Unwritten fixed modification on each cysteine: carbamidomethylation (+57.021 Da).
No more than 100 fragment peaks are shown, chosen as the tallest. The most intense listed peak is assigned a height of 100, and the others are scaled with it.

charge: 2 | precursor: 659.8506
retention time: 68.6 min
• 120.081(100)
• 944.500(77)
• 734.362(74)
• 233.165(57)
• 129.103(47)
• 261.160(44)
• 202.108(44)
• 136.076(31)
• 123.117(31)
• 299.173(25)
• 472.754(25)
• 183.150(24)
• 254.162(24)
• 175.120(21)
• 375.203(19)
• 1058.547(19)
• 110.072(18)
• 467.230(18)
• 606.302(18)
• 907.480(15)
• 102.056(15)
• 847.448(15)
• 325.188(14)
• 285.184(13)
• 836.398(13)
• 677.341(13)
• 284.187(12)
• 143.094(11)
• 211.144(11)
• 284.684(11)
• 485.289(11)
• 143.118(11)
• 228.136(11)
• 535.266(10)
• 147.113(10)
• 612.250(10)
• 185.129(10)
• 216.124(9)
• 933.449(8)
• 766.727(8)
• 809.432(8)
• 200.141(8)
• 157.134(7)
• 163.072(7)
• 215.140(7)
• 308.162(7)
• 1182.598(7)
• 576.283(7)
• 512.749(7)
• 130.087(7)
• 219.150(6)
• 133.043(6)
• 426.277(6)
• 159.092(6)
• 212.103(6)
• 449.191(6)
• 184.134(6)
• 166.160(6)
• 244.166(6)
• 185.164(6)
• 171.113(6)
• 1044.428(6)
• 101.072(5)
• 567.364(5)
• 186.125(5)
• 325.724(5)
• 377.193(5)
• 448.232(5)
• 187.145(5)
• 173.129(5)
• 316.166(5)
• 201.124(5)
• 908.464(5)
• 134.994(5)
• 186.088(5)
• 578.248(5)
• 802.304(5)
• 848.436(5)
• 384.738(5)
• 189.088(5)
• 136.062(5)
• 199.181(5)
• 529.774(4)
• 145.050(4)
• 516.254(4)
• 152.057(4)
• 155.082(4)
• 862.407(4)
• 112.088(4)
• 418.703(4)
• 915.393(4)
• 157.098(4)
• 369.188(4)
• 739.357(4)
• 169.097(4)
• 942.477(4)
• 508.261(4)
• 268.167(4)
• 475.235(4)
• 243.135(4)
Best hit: FLNPIGAASAAMR
Reliability: 99%
Close rivals: none
Modified residues: none
Monoisotopic mass: 1317.6863 Da
Precursor mass error: +0.2 ppm
Explained intensity: 42%
Backbone bonds with an ion: 10 of 12
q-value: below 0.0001
From protein: Uncharacterized protein (Esi_0217_0022, D7FRQ3)
Location: 4-16
Neutral mass: 1317.687 Da
Fragment ions:
175.120 y1+
377.193 y3+
448.232 y4+
535.266 y5+
606.302 y6+
677.341 y7+
734.362 y8+
847.448 y9+
944.500 y10+
472.754 y10++
1058.547 y11+
529.774 y11++
261.160 b2+
375.203 b3+
233.165 a2+
268.167 internal-PIG
325.188 internal-LNP
112.088 R-NH3 immonium
120.081 F immonium

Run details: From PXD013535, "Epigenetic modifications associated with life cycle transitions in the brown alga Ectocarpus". Sample: Ectocarpus siliculosus. Recorded for this sample: strain: Ec32; material: histones from isolated nuclei; extract: acid-extracted histones, SDS-PAGE gel band, protease digest. Digestion protease: trypsin. Spectra were recorded on Q Exactive HF-X using HCD fragmentation.